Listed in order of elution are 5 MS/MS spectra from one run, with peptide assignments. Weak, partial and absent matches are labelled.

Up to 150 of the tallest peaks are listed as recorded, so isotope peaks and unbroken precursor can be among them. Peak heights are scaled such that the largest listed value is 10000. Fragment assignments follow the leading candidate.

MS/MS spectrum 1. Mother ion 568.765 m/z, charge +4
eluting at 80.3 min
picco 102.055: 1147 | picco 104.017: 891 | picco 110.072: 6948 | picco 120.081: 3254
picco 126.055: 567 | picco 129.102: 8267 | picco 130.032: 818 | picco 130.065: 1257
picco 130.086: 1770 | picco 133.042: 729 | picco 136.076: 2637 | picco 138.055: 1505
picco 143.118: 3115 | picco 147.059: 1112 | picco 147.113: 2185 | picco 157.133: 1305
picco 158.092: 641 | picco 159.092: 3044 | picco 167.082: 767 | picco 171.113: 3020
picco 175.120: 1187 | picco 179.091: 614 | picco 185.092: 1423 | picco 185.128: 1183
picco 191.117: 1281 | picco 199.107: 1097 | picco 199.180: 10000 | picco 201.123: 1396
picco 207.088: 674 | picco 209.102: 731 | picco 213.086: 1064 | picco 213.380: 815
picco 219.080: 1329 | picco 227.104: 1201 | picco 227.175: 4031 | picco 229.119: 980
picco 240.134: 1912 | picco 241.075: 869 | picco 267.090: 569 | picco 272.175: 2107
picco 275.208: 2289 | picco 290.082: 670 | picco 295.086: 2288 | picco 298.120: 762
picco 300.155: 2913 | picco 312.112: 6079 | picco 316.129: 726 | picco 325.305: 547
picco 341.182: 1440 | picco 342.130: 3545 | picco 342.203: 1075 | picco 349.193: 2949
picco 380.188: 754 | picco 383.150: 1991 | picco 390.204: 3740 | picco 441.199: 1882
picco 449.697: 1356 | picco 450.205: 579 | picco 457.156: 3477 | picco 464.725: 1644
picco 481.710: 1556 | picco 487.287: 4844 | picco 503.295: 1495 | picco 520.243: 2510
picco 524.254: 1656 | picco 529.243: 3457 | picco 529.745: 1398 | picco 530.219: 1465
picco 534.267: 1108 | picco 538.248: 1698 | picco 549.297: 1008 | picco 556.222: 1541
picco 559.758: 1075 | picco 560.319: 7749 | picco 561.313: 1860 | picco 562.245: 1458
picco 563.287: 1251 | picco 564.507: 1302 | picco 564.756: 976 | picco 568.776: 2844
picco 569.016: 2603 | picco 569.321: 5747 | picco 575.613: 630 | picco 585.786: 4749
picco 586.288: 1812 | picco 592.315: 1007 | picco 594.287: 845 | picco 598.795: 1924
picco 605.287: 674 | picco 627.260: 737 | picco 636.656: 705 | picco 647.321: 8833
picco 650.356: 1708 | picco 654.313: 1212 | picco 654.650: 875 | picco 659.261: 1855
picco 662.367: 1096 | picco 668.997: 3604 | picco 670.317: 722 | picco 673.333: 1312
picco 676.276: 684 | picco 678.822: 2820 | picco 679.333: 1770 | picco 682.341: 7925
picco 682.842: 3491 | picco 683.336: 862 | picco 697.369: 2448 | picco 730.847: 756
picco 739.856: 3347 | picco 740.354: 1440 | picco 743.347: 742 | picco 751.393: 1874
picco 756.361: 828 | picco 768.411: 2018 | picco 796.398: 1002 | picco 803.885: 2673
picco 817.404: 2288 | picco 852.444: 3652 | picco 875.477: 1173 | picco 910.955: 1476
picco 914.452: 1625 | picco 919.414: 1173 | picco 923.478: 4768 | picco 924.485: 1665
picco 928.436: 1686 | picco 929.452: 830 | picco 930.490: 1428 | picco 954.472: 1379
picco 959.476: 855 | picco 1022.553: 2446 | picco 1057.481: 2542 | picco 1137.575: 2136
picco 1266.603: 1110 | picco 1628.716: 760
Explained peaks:
175.120  y1 +R
390.204  y4 +GGT
503.295  y5 +I
560.319  y6 +G
697.369  y7 +H
349.193  y7^2
768.411  y8 +A
928.436  y9 +C[+57.0215]
464.725  y9^2
1057.481  y10 +E
529.243  y10^2
585.786  y11^2 +I
678.822  y12^2 +W
743.347  y13^2 +E
654.313  y17^3
312.112  b2 +C[+71.0371]H
383.150  b3 +A
530.219  b4 +F
659.261  b5 +E
158.092  y1-NH3
751.393  y8-NH3
520.243  y10-H2O^2
670.317  y12-NH3^2
449.697  b7-H2O^2
147.059  a1
564.507  precursor-NH3^4
102.055  imm. E
110.072  imm. H
120.081  imm. F
133.042  imm. C(cam)
159.092  imm. W
529.745  y10^2 M+1
564.756  precursor-NH3^4 M+1
586.288  y11^2 M+1
654.650  y17^3 M+1
ID: C[+71.0371]HAFEKEWIEC[+57.0215]AHGIGGTR [medium, 70%]

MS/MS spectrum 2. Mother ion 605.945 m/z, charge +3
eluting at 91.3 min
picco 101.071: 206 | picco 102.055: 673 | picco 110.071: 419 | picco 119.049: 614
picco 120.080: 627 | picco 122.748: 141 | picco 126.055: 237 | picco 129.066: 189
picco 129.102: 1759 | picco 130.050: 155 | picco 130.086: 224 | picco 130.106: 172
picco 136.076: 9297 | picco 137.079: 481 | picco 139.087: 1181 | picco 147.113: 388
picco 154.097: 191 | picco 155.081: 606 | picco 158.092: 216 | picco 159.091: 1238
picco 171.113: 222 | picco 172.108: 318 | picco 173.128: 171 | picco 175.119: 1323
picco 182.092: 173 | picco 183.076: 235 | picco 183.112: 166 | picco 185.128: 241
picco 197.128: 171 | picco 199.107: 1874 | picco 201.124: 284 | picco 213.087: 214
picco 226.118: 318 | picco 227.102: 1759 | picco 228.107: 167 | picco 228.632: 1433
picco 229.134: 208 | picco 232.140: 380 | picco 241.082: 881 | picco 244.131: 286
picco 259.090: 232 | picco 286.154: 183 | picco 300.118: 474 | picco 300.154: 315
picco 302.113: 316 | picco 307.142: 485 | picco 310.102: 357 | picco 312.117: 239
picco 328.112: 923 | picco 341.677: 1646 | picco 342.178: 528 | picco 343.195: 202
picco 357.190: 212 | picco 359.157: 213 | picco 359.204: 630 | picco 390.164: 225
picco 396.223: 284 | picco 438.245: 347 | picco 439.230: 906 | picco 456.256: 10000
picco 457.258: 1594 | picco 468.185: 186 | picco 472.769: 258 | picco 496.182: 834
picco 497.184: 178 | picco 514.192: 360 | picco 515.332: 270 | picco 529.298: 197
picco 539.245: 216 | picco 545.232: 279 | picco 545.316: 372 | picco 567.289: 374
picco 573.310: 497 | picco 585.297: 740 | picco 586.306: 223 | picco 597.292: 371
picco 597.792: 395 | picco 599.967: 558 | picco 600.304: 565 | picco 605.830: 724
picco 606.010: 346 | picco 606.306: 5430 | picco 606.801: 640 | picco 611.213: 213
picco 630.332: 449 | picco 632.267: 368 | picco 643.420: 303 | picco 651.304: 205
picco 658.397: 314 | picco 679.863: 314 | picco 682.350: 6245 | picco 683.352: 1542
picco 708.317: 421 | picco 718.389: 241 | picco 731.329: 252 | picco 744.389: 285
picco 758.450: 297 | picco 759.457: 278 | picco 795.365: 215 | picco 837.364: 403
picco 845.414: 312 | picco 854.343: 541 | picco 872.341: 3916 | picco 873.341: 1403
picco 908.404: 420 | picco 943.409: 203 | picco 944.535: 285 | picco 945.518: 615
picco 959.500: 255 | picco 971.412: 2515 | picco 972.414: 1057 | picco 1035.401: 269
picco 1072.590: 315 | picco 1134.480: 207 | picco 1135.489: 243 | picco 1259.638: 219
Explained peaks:
175.119  y1 +R
359.204  y3 +PS
456.256  y4 +P
228.632  y4^2
585.297  y5 +E
682.350  y6 +P
341.677  y6^2
845.414  y7 +Y
126.055  b1 +[+27.9949]-P
241.082  b2 +D
328.112  b3 +S
514.192  b4 +W
872.341  b7 +DKD
971.412  b8 +V
1134.480  b9 +Y
158.092  y1-NH3
438.245  y4-H2O
439.230  y4-NH3
567.289  y5-H2O
837.364  y14-NH3^2
310.102  b3-H2O
496.182  b4-H2O
611.213  b5-H2O
854.343  b7-H2O
213.087  a2
300.118  a3
943.409  a8
199.107  internal-PE-CO
227.102  internal-PE
244.131  internal-DK
302.113  internal-WD
343.195  internal-KDV
359.157  internal-DKD
390.164  internal-YPE
545.232  internal-WDKD
102.055  imm. E
136.076  imm. Y
159.091  imm. W
137.079  imm. Y M+1
228.107  internal-PE M+1
229.134  y4^2 M+1
342.178  y6^2 M+1
457.258  y4 M+1
497.184  b4-H2O M+1
586.306  y5 M+1
683.352  y6 M+1
873.341  b7 M+1
972.414  b8 M+1
1135.489  b9 M+1
ID: [+27.9949]-PDSWDKDVYPEPPSR [fairly high, 85%]
Formula: C81H114N20O28; Species: Mus musculus

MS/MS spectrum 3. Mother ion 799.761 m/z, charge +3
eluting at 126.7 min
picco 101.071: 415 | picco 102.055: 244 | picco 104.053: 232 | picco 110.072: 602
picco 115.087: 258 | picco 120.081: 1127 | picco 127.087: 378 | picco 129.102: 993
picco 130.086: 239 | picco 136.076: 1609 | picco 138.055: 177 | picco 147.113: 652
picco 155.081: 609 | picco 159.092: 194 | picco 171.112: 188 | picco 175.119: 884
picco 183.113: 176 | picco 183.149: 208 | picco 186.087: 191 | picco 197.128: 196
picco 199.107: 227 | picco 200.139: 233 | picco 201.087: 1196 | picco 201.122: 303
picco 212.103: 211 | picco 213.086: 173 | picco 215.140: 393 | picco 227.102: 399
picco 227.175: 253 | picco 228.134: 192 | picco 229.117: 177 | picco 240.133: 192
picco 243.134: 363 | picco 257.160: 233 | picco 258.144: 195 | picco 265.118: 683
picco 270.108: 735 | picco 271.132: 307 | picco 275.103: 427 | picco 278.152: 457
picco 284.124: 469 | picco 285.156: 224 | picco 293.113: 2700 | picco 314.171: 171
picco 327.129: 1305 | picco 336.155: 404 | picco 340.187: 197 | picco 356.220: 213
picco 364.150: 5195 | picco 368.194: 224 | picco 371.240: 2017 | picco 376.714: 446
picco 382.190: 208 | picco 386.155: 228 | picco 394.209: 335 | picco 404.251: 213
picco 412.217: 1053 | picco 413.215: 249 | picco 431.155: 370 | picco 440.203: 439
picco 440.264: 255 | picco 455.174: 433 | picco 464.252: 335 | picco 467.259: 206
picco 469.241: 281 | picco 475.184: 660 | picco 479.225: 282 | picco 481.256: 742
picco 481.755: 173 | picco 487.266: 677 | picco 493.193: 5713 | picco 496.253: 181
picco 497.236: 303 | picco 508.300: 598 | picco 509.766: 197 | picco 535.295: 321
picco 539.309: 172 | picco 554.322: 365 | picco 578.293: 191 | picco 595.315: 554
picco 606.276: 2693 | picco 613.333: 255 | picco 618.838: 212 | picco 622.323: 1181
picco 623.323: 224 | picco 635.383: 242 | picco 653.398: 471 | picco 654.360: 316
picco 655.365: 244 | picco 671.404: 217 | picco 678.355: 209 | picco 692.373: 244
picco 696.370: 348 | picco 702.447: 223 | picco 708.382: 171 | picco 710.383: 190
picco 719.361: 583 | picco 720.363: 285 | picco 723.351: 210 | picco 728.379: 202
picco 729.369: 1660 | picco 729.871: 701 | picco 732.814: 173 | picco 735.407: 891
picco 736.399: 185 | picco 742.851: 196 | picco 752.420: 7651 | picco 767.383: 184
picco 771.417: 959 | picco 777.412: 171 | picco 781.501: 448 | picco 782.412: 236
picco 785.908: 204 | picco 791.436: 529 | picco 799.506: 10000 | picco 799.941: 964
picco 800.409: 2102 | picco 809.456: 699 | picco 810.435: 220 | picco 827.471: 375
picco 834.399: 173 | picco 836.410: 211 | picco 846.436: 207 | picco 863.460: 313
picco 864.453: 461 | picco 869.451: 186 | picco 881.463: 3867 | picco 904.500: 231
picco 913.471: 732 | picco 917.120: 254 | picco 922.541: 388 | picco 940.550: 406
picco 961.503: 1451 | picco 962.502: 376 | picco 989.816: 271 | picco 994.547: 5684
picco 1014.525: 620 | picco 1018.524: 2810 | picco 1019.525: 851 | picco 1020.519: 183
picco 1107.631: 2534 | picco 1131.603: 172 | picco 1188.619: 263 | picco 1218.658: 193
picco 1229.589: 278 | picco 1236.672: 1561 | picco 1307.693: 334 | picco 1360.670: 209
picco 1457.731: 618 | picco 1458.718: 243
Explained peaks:
147.113  y1 +K
278.152  y2 +M
464.252  y4 +SV
535.295  y5 +A
622.323  y6 +S
735.407  y7 +I
864.453  y8 +E
961.503  y9 +P
481.256  y9^2
1018.524  y10 +G
509.766  y10^2
1131.603  y11 +I
1188.619  y12 +G
1360.670  y14 +GD
1457.731  y15 +P
729.369  y15^2
785.908  y16^2 +I
186.087  b3 +AGG
285.156  b4 +V
413.215  b5 +Q
613.333  b7 +TV
827.471  b9 +TL
940.550  b10 +I
129.102  y1-H2O
130.086  y1-NH3
846.436  y8-H2O
496.253  b6-H2O
497.236  b6-NH3
595.315  b7-H2O
696.370  b8-H2O
809.456  b9-H2O
810.435  b9-NH3
922.541  b10-H2O
101.071  a2
257.160  a4
102.055  imm. E
104.053  imm. M
481.755  y9^2 M+1
623.323  y6 M+1
729.871  y15^2 M+1
962.502  y9 M+1
1019.525  y10 M+1
ID: AGGVQTVTLIPGDGIGPEISASVMK [high, 99%]
Formula: C104H177N27O35S; Species: Mus musculus

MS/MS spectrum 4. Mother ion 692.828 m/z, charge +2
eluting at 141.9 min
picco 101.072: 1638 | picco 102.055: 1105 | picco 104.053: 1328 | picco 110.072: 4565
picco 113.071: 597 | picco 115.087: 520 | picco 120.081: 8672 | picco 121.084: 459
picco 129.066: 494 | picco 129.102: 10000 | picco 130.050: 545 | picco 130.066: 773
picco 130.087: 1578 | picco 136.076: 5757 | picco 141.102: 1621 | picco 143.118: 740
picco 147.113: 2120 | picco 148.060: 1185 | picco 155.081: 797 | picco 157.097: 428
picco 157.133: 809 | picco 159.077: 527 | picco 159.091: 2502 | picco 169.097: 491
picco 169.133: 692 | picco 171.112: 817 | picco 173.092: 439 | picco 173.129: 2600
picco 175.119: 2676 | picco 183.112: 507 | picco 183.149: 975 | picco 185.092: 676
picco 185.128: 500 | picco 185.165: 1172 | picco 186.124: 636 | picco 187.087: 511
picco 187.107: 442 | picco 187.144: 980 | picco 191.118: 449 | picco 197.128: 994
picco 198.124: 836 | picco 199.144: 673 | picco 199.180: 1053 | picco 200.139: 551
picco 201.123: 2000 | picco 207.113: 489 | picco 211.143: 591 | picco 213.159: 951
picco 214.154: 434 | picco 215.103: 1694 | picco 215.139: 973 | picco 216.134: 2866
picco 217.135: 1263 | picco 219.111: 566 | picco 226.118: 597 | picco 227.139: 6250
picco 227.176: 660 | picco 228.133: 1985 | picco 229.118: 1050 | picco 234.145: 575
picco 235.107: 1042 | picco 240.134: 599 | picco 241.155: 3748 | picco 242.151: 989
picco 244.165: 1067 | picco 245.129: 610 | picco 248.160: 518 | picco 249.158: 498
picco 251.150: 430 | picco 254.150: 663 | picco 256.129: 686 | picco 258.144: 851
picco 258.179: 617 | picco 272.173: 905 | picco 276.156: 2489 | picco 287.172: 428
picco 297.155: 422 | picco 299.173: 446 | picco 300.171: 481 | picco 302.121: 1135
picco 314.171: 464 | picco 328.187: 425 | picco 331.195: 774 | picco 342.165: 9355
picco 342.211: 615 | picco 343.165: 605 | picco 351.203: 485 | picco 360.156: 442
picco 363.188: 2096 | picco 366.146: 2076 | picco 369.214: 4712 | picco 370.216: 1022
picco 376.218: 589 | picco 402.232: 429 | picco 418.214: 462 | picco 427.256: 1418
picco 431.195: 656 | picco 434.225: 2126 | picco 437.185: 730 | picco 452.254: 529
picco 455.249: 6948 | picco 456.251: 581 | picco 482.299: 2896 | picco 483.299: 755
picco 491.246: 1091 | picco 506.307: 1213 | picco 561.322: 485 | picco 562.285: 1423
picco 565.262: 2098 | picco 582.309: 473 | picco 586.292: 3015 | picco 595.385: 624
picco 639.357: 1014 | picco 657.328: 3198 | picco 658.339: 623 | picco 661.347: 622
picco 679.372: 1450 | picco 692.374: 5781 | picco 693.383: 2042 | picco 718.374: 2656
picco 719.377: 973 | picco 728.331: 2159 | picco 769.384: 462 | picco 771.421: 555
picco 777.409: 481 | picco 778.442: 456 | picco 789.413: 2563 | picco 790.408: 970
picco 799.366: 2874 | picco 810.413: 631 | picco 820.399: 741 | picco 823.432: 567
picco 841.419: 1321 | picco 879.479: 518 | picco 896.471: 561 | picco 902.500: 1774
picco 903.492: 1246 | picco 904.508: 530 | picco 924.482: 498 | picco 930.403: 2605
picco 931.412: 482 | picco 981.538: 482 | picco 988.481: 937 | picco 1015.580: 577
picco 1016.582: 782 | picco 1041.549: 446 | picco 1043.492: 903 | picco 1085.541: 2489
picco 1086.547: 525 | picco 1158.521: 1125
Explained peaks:
148.060  y1 +E
276.156  y2 +K
363.188  y3 +S
434.225  y4 +A
565.262  y5 +M
728.331  y6 +Y
799.366  y7 +A
930.403  y8 +M
1043.492  y9 +L
1158.521  y10 +D
227.139  b2 +[+27.9949]-VV
342.165  b3 +D
455.249  b4 +L
586.292  b5 +M
657.328  b6 +A
820.399  b7 +Y
130.050  y1-H2O
258.144  y2-H2O
199.144  a2
314.171  a3
427.256  a4
287.172  internal-ASK
328.187  internal-VDL
360.156  internal-DLM
366.146  internal-MAY
418.214  internal-MASK
431.195  internal-DLMA
437.185  internal-AYMA
102.055  imm. E
104.053  imm. M
136.076  imm. Y
343.165  b3 M+1
456.251  b4 M+1
931.412  y8 M+1
ID: [+27.9949]-VVDLMAYMASKE [fairly high, 90%]
Formula: C60H97N13O20S2

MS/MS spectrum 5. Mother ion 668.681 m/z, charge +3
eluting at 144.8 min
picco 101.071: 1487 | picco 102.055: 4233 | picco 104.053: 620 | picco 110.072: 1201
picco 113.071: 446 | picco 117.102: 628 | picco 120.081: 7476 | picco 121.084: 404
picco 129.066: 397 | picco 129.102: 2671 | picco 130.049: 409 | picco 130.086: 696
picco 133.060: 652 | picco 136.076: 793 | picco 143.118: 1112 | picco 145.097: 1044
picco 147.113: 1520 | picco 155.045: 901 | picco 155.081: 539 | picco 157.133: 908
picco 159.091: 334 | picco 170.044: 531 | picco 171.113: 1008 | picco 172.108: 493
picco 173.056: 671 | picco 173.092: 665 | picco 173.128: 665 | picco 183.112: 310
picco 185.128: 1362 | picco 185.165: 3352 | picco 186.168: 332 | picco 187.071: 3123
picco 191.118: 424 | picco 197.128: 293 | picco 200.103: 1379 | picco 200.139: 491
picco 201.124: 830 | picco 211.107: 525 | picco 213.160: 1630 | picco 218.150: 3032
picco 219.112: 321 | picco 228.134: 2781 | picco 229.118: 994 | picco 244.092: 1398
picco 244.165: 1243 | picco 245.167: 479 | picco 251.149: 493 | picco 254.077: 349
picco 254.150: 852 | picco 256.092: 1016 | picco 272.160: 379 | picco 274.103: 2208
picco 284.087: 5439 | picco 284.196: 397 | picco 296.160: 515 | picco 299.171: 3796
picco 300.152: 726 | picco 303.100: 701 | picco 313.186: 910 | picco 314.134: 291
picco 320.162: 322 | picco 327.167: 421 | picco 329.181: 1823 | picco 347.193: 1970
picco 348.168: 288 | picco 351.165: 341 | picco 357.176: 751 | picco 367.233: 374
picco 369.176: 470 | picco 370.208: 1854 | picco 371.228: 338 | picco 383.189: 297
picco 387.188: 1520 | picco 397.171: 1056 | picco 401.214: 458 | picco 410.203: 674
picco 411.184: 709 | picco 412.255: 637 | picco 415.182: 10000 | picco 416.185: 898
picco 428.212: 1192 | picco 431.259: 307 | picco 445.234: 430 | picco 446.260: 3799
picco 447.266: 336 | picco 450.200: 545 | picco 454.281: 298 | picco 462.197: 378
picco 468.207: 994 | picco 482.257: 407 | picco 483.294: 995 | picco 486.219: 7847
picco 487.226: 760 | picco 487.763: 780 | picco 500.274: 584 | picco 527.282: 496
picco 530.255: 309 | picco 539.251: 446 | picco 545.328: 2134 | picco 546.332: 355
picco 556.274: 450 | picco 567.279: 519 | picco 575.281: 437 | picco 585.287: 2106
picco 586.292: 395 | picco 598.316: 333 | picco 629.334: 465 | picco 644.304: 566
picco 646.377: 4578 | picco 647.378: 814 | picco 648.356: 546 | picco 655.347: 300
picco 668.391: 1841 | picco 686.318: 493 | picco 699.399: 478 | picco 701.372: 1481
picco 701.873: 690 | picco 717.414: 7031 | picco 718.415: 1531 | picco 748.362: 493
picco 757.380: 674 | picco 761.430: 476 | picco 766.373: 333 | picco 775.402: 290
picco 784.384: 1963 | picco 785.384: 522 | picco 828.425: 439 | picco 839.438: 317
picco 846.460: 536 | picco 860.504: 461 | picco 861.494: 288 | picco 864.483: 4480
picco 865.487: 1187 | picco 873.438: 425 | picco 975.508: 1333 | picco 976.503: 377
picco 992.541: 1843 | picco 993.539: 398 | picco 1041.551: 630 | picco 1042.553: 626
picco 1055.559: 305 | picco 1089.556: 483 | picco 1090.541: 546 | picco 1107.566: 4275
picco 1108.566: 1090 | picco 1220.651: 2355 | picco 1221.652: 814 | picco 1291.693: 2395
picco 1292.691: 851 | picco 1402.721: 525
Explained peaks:
147.113  y1 +K
218.150  y2 +A
347.193  y3 +E
446.260  y4 +V
545.328  y5 +V
646.377  y6 +T
717.414  y7 +A
864.483  y8 +F
992.541  y9 +Q
1107.566  y10 +D
1220.651  y11 +L
1291.693  y12 +A
173.056  b2 +S[+27.9949]G
415.182  b4 +EL
486.219  b5 +A
585.287  b6 +V
784.384  b8 +QA
129.102  y1-H2O
130.086  y1-NH3
200.139  y2-H2O
201.124  y2-NH3
329.181  y3-H2O
699.399  y7-H2O
975.508  y9-NH3
487.763  y9-H2O^2
1089.556  y10-H2O
1090.541  y10-NH3
1402.721  y13-NH3
701.372  y13-H2O^2
155.045  b2-H2O
284.087  b3-H2O
397.171  b4-H2O
468.207  b5-H2O
567.279  b6-H2O
766.373  b8-H2O
274.103  a3
387.188  a4
143.118  internal-AV-CO
145.097  internal-AT-CO
155.081  internal-AT-H2O
157.133  internal-LA-CO
171.113  internal-AV
172.108  internal-QA-CO
173.092  internal-AT
185.128  internal-LA
187.071  internal-GE
191.118  internal-FA-CO
200.103  internal-QA
219.112  internal-FA
228.134  internal-VQ
229.118  internal-LD
244.092  internal-DQ
254.150  internal-ATV-H2O
272.160  internal-ATV
284.196  internal-LAV
299.171  internal-AVQ
313.186  internal-QAL
320.162  internal-FAT
357.176  internal-LDQ
370.208  internal-AVQA
371.228  internal-ATVV
412.255  internal-LAVQ
428.212  internal-QALD
462.197  internal-DQFA
101.071  imm. Q
102.055  imm. E
120.081  imm. F
121.084  imm. F M+1
416.185  b4 M+1
447.266  y4 M+1
487.226  b5 M+1
546.332  y5 M+1
586.292  b6 M+1
647.378  y6 M+1
701.873  y13-H2O^2 M+1
718.415  y7 M+1
785.384  b8 M+1
865.487  y8 M+1
976.503  y9-NH3 M+1
993.539  y9 M+1
1108.566  y10 M+1
1221.652  y11 M+1
1292.691  y12 M+1
ID: S[+27.9949]GELAVQALDQFATVVEAK [low, 55%] or [+27.9949]-SGELAVQALDQFATVVEAK [very low, 10%]
Localization is not certain.

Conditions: Sample source (organism): Mus musculus. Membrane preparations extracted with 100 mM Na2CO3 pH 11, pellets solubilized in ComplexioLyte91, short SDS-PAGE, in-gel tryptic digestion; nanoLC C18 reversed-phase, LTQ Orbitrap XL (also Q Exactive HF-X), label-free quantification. Experimental condition: genotype: wild type; material: heart; extract: integral membrane fraction (carbonate-extracted); time: adult. Enzyme used for proteolysis: trypsin.